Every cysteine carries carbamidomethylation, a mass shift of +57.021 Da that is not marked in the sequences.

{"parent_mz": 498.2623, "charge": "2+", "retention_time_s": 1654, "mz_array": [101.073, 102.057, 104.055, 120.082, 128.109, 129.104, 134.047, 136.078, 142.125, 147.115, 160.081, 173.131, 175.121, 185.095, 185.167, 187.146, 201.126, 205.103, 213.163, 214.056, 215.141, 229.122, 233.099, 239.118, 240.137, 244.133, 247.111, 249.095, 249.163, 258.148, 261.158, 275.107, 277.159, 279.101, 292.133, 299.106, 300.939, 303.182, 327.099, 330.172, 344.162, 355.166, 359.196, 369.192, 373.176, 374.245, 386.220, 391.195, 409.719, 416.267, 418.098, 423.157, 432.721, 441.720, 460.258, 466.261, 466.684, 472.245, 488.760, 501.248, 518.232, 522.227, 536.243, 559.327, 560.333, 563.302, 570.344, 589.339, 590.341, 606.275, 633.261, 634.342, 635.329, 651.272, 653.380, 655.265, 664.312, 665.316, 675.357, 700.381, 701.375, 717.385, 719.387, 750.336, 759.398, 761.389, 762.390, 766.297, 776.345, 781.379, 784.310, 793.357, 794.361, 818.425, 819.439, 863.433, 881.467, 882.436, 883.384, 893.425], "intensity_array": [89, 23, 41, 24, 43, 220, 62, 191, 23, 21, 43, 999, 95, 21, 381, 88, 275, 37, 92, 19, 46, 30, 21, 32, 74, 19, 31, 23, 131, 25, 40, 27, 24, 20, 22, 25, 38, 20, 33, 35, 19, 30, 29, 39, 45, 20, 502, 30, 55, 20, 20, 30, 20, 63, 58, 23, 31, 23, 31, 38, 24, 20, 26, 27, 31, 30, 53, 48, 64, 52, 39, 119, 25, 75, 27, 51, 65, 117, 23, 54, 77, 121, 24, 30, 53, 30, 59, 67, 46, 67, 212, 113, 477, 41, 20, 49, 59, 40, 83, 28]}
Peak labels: 175.121 -> y1 +R; 303.182 -> y2 +Q; 416.267 -> y3 +I; 563.302 -> y4 +M[Oxidation]; 634.342 -> y5 +A; 781.379 -> y6 +M[Oxidation]; 391.195 -> y6++; 882.436 -> y7 +T; 441.720 -> y7++; 215.141 -> b2 +IT; 570.344 -> y5-CH4SO; 717.385 -> y6-CH4SO; 359.196 -> y6-CH4SO++; 818.425 -> y7-CH4SO; 409.719 -> y7-CH4SO++; 187.146 -> a2; 466.261 -> precursor-CH4SO++; 101.073 -> imm(Q); 104.055 -> imm(M)
Possible sequences: {"ITM[Oxidation]AM[Oxidation]IQR": 0.90}
PTMs: oxidation on M3 and oxidation on M5
Formula: C40H74N12O13S2
Theoretical neutral mass: 994.4940 Da
Precursor error: +16.1 ppm
Share of listed intensity explained: 15%
Bonds covered: 7 of 7
Measured neutral mass: 994.510 Da
Order not shown by the fragments: none
Likely co-fragmented peptide: TVEYDPNR [z=2] - 201.126 -> b2; 330.172 -> b3; 386.220 -> y3; 501.248 -> y4; 664.312 -> y5; 793.357 -> y6

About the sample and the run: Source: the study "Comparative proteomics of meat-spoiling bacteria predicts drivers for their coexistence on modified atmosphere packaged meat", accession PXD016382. enzyme=trypsin. Acquired on Q Exactive HF-X with HCD.